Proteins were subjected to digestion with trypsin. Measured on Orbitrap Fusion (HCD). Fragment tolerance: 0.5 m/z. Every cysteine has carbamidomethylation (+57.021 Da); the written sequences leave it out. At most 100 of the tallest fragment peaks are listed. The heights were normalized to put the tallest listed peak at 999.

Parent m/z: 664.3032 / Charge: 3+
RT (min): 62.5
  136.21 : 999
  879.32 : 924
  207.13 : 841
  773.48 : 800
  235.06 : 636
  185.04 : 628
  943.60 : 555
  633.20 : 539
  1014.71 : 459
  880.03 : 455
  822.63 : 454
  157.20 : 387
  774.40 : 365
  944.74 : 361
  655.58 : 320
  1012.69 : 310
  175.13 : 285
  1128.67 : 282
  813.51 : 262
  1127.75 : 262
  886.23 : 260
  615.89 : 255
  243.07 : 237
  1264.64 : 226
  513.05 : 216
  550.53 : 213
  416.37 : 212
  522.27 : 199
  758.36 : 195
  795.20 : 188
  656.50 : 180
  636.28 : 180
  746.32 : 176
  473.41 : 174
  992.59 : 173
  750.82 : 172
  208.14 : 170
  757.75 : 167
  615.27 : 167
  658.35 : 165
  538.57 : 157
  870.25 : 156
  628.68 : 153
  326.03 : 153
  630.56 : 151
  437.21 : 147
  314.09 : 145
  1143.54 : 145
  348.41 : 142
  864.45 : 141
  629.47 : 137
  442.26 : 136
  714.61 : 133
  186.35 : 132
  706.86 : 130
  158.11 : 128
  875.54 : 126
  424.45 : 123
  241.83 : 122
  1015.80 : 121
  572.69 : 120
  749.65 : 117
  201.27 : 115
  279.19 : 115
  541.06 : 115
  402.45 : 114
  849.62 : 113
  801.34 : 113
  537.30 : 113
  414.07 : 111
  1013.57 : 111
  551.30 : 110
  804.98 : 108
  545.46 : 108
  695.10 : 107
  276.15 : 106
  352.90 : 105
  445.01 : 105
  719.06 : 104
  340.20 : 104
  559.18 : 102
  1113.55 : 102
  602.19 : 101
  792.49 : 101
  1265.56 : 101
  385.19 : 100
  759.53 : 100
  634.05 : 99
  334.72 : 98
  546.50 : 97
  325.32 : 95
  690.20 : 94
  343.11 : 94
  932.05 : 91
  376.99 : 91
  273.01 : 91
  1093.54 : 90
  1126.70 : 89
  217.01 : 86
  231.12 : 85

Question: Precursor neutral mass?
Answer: The neutral mass is 1989.888 Da, from (m/z − 1.00728) × 3.

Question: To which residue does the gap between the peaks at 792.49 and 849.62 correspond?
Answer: A gap of 57.13 fits glycine (G), residue mass 57.02.

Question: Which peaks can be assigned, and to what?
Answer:
175.13  y1 +R
437.21  y3 +FD
550.53  y4 +L
792.49  y6 +QN
849.62  y7 +G
1012.69  y8 +Y
1127.75  y9 +D
1264.64  y10 +H
633.20  y10(2+)
714.61  y11(2+) +Y
822.63  y13(2+) +ES
879.32  y14(2+) +L
235.06  b2 +AY
864.45  b7
157.20  y1-H2O
655.58  b11-H2O(2+)
207.13  a2
136.21  immonium Y
1013.57  y8 M+1
1265.56  y10 M+1

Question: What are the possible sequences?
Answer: AYLESYHDYGQNLFDR
Reliability: near certain, 99%

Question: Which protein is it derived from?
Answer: PrkA family serine protein kinase (BK022_07615, A0A1S1P685), residues 496 to 511.

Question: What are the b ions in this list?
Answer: b2 and b7.